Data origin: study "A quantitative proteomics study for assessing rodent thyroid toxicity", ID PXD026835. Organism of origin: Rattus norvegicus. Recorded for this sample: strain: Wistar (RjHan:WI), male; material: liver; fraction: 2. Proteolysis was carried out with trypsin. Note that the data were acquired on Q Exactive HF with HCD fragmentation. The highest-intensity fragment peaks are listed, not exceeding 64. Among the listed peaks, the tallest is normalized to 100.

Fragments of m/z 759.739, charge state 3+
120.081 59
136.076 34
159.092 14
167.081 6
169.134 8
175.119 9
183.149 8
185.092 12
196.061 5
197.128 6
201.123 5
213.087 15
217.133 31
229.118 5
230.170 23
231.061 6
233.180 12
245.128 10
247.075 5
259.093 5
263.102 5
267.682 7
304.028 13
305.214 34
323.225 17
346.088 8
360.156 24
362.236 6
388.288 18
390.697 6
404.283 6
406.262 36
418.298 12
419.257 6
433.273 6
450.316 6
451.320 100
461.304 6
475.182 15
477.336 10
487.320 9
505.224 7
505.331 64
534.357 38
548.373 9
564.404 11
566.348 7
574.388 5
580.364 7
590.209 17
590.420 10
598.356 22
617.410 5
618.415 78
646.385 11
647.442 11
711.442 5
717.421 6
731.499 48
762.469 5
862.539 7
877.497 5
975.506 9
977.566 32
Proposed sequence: [TMTpro]-TVILMDPFDDDLM[Oxidation]K[TMTpro], probability 0.99
Elemental formula: C89[13C]14H167N17[15N]4O31S2
Theoretical neutral mass: 2276.1929 Da
Share of listed intensity explained: 70%
Cleavages seen: 9 of 13
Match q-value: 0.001
Organism: Rattus norvegicus
Measured neutral mass: 2276.195 Da
Residues the ladder does not order: P7-D11
Peak labels:
120.081 59 Imm-F
136.076 34 n/a
159.092 14 n/a
167.081 6 n/a
169.134 8 n/a
175.119 9 n/a
183.149 8 n/a
185.092 12 internal DP-28
196.061 5 n/a
197.128 6 n/a
201.123 5 internal DL-28
213.087 15 internal DP
217.133 31 internal PF-28
229.118 5 internal DL
230.170 23 n/a
231.061 6 internal DD
233.180 12 n/a
245.128 10 internal PF
247.075 5 internal MD
259.093 5 n/a
263.102 5 internal FD
267.682 7 n/a
304.028 13 n/a
305.214 34 tag ion
323.225 17 n/a
346.088 8 internal DDD
360.156 24 internal DPF
362.236 6 n/a
388.288 18 n/a
390.697 6 n/a
404.283 6 n/a
406.262 36 b(1)
418.298 12 n/a
419.257 6 n/a
433.273 6 n/a
450.316 6 n/a
451.320 100 y(1)
461.304 6 n/a
475.182 15 internal DPFD
477.336 10 a(2)
487.320 9 b(2)-18
505.224 7 n/a
505.331 64 b(2)
534.357 38 y(2)-64
548.373 9 n/a
564.404 11 n/a
566.348 7 n/a
574.388 5 n/a
580.364 7 n/a
590.209 17 internal PFDDD
590.420 10 a(3)
598.356 22 y(2)
617.410 5 n/a
618.415 78 b(3)
646.385 11 n/a
647.442 11 y(3)-64
711.442 5 y(3)
717.421 6 n/a
731.499 48 b(4)
762.469 5 y(4)-64
862.539 7 b(5)
877.497 5 y(5)-64
975.506 9 n/a
977.566 32 b(6)